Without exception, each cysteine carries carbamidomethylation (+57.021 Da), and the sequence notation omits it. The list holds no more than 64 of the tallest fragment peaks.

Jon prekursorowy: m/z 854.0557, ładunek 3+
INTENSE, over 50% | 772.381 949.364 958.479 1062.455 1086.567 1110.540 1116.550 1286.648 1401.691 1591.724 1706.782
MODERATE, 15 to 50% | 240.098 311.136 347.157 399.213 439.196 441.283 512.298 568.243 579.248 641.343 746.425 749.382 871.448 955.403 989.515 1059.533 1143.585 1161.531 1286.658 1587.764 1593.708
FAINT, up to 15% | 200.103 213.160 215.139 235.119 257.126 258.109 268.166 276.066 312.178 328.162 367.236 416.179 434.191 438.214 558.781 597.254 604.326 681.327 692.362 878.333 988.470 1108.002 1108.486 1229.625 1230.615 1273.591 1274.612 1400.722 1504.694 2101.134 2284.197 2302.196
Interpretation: QAQQELCDWN[+0.9840]GLGTSVMEISHR (confidence 0.98)
PTMs: deamidation on N10 | Molecular formula: C106H166N32O38S2 | Calculated mass: 2559.1482 Da | Matched intensity: 49% | Bond coverage: 16 of 21 | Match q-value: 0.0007 | Order not fixed by the main ion series: Q1-A2, Q4-E5, L6-D8, H21-R22
Ion assignments:
312.178  y2
399.213  y3
512.298  y4
641.343  y5
772.381  y6
871.448  y7
958.479  y8
1059.533  y9
1116.550  y10
558.781  y10++
1229.625  y11
1286.648  y12
1401.691  y13
1587.764  y14
988.470  y17++
200.103  b2
328.162  b3
1108.002  y19-H2O++
1108.486  y19-NH3++
311.136  b3-NH3
438.214  b4-H2O
439.196  b4-NH3
568.243  b5-NH3
681.327  b6-NH3
955.403  b8-H2O
240.098  int QE-H2O
257.126  int QQ
258.109  int QE
276.066  int CD

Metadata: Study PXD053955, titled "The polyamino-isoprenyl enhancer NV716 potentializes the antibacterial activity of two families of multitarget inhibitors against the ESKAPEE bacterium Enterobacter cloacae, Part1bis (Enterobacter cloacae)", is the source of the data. The sample analysed here came from Enterobacter cloacae. Digest: trypsin. Recorded on Q Exactive Plus. Where isotope peaks gave a fragment's charge, it was converted to its singly charged m/z.